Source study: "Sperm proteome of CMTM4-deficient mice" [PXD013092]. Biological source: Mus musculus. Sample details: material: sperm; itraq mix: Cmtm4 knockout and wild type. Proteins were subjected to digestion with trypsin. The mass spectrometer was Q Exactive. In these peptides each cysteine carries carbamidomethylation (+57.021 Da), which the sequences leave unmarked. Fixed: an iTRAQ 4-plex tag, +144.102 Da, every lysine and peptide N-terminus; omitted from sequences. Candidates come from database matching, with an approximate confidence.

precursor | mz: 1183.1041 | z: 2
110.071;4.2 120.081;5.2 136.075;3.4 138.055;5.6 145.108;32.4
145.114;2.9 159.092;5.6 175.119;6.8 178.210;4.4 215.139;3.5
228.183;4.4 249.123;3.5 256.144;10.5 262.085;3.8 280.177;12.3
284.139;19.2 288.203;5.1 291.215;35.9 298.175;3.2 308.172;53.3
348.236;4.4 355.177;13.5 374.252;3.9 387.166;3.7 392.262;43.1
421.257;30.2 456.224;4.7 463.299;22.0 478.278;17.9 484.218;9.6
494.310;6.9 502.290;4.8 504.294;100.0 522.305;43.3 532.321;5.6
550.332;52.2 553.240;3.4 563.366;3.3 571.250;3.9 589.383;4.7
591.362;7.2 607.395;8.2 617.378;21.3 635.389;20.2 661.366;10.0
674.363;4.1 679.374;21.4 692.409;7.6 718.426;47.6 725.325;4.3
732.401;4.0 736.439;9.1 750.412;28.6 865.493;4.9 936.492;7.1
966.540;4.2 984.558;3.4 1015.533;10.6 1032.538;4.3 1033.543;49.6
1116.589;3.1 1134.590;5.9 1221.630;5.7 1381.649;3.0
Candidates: {"YLTLTFTCSTPWAESATK": 0.99}
Modifications: only the fixed ones
Chemical formula: C102[13C]6H165N23[15N]2O32S
Calculated mass: 2364.1915 Da
Precursor mass error: +0.9 ppm
Intensity explained: 89%
Backbone bonds with an ion: 16 of 17
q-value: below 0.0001
From protein: Dipeptidase 3 (Dpep3, Q9DA79)
Protein positions: 215-232
Protein's organism: Mus musculus
Order taken from the database: F6-T7
What each peak is:
  120.08 imm(F)
  136.08 imm(Y)
  145.11 whole tag
  159.09 imm(W)
  215.14 internal LT
  249.12 internal TF
  256.14 internal PW-28
  262.09 internal TC
  280.18 a1
  284.14 internal PW
  291.22 y1
  308.17 b1
  355.18 internal PWA
  374.25 y2-18
  387.17 internal WAE
  392.26 y2
  421.26 b2
  456.22 internal TPWA
  463.30 y3
  484.22 internal PWAE
  494.31 a3
  504.29 b3-18
  522.31 b3
  532.32 y4-18
  550.33 y4
  571.25 internal PWAES
  607.40 a4
  617.38 b4-18
  635.39 b4
  661.37 y5-18
  679.37 y5
  718.43 b5-18
  732.40 y6-18
  736.44 b5
  750.41 y6
  865.49 b6-18
  936.49 y7
  966.54 b7-18
  984.56 b7
  1015.53 y8-18
  1033.54 y8
  1116.59 y9-18
  1134.59 y9
  1221.63 y10
  1381.65 y11